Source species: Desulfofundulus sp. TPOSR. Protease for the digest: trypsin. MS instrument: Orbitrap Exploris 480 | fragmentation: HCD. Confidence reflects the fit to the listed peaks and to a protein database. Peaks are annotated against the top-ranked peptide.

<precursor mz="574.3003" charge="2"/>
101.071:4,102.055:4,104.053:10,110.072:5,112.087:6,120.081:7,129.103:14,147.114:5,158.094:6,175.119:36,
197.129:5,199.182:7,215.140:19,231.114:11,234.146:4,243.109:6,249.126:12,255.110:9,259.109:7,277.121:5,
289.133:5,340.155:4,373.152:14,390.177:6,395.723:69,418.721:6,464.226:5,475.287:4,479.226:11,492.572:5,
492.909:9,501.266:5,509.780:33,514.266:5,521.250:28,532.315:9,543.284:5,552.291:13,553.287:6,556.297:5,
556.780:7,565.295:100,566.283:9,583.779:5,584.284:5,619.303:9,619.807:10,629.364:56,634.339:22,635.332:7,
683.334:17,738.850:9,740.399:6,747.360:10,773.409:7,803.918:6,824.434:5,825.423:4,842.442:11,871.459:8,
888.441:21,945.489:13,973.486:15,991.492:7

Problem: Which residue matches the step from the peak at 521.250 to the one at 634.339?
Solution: The interval measures 113.089 and matches leucine or isoleucine (L/I), residue mass 113.084.

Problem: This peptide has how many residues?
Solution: It has 10 residues.

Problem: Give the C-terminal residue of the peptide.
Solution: R, arginine.

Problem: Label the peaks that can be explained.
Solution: y1 +R 175.119; y4 +GTM 464.226; y5 +G 521.250; y6 +L 634.339; y7^2 +R 395.723; y9^2 +LD 509.780; b4 514.266; b8 842.442; b9 +M 973.486; y1-NH3 158.094; y2-NH3 289.133; y3-NH3 390.177; y7-NH3 773.409; y8-NH3 888.441; y9-NH3^2 501.266; b3-H2O 340.155; b8-H2O 824.434; b8-NH3 825.423; a1 102.055; a2 215.140; a9 945.489; prec-H2O^2 565.295; imm. M 104.053; imm. R-NH3 112.087

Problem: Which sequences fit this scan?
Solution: ELDRLGGTMR - 0.99

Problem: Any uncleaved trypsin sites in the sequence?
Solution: 1 in total, after R4.

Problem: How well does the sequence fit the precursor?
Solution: The computed m/z is 574.2980; the error is therefore +3.9 ppm.

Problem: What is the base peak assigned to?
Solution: Peak at m/z 565.295, assigned prec-H2O^2: the whole peptide after loss of water.